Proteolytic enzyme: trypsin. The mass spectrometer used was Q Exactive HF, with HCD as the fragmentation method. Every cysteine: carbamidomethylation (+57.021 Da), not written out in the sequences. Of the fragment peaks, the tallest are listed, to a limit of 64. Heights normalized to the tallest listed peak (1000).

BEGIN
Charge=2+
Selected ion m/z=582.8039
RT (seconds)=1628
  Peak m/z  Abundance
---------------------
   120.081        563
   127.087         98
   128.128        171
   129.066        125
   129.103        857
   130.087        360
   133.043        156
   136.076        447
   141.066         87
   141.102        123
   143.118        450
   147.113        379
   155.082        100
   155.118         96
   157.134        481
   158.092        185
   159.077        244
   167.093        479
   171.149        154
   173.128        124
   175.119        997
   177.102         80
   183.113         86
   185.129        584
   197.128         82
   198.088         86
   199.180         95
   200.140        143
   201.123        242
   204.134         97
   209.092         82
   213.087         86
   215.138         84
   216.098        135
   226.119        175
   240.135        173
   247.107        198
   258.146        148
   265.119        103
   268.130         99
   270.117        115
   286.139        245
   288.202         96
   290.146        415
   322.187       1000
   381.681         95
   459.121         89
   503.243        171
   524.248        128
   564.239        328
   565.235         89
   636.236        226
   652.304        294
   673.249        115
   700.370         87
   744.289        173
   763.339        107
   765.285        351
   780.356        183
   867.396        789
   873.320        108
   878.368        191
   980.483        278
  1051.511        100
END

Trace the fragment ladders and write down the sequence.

The 2+ precursor ion, m/z 582.8039, has neutral mass 1163.593 Da.

For the y series, read from the C-terminus and start from water plus a proton (19.018):
y1 175.119: +156.101 = R
y2 322.187: +147.068 = F
y4 524.248: +202.061 = a gap that fits A + M, or D + S (order open)
y5 652.304: +128.056 = Q
y6 780.356: +128.052 = Q
y7 867.396: +87.040 = S
y8 980.483: +113.087 = L/I
y9 1051.511: +71.028 = A
Difference between MH+ and the last y ion: 113.09 = L/I

Result: LALSQQ(202.061 Da)FR, incomplete where a mass is shown. L stands for leucine or isoleucine, which have the same mass.

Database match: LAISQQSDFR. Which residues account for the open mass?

Gap 202.061 -> SD (202.059)
Peptide mass: 1163.593 Da (calculated).

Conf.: very high
Interpreted peaks: 120.08 is imm F; 157.13 is a2; 158.09 is y1-NH3; 175.12 is y1; 185.13 is b2; 322.19 is y2; 381.68 is y6-H2O^2+; 524.25 is y4; 652.30 is y5; 763.34 is y6-NH3; 780.36 is y6; 867.40 is y7; 980.48 is y8; 1051.51 is y9